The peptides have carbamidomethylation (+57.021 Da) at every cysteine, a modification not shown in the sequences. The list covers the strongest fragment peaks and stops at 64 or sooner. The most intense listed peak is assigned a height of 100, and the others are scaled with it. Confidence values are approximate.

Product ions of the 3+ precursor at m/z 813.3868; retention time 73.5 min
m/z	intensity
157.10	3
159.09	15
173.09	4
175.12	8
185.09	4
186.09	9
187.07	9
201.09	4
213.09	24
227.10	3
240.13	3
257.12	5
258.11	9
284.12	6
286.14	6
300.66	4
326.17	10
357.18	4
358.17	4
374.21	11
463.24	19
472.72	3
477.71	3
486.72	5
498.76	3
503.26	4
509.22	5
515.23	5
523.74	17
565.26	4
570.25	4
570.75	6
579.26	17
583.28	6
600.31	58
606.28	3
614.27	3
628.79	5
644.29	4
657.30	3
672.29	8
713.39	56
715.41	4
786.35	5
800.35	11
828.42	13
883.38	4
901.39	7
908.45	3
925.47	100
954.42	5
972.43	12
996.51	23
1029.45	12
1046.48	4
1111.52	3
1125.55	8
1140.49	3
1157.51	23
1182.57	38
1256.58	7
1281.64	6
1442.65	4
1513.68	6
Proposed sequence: WGQHYQTAGQVGEAPDLPEAQR
Confidence: 99%
Other candidates: none
PTMs: none
Elemental formula: C106H156N32O35
Mass error: -1.0 ppm
Share of listed intensity explained: 92%
Bond coverage: 17 of 21
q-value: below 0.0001
From protein: Oligopeptide ABC transporter, periplasmic oligopeptide-binding protein (SPO0560, Q5LVY4)
Residues: 537-558
Residues whose order the peaks leave open: W1-H4, A20-Q21
Fragment assignments: 157.10 internal VG; 159.09 W immonium; 173.09 internal TA; 175.12 y1; 185.09 internal PD-CO; 186.09 internal GQ; 187.07 internal GE; 201.09 internal EA; 213.09 internal PD; 227.10 internal PE; 257.12 internal AGQ; 258.11 internal GEA; 284.12 internal APD; 286.14 internal VGE; 300.66 y5++; 326.17 internal PDL; 358.17 internal QTAG; 374.21 y3; 463.24 y8++; 477.71 b8-H2O++; 486.72 b8++; 498.76 y9++; 503.26 y4; 509.22 b4; 515.23 b9++; 570.25 b10-H2O++; 570.75 b10-NH3++; 579.26 b10++; 583.28 y5-NH3; 600.31 y5; 628.79 b11++; 644.29 a5; 657.30 b12++; 672.29 b5; 713.39 y6; 800.35 b6; 828.42 y7; 883.38 b7-H2O; 901.39 b7; 908.45 y8-NH3; 925.47 y8; 954.42 b8-H2O; 972.43 b8; 996.51 y9; 1029.45 b9; 1125.55 y10; 1140.49 b10-NH3; 1157.51 b10; 1182.57 y11; 1256.58 b11; 1281.64 y12; 1442.65 b13; 1513.68 b14

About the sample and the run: Species in the dataset: Alteromonas macleodii and Ruegeria pomeroyi DSS-3. Conditions of this sample: strain: DSS-3; material: cells; medium: acetate. Proteins were proteolysed with trypsin. Measurements were performed with Orbitrap Fusion as the instrument.